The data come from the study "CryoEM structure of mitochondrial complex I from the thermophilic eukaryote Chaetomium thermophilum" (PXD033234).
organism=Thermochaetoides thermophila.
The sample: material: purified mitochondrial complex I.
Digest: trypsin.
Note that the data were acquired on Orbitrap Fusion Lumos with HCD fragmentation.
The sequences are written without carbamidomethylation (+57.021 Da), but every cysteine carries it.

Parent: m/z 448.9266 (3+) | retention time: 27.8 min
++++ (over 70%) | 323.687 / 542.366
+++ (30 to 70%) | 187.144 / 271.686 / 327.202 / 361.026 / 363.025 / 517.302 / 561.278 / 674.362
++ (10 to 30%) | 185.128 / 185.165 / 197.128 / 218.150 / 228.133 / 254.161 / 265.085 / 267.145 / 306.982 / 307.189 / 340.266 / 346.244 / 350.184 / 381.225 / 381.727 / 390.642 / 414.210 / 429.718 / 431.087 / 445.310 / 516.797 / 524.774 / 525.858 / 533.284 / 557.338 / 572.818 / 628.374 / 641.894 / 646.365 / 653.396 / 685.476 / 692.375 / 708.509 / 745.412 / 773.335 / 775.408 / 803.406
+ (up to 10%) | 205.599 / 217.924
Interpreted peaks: 218.150: y2; 346.244: y3; 445.310: y4; 542.366: y5; 271.686: y5++; 414.210: b4; 561.278: b5; 674.362: b6; 803.406: b7; 653.396: y6-H2O; 327.202: y6-H2O++; 533.284: a5; 646.365: a6; 775.408: a7
Assignment: AARDFLEPVKAK (99%)
Calculated monoisotopic mass: 1343.7561 Da | Matched intensity: 38% | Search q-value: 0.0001 | Organism: Chaetomium thermophilum | Residues whose order the peaks leave open: A1-D4, A11-K12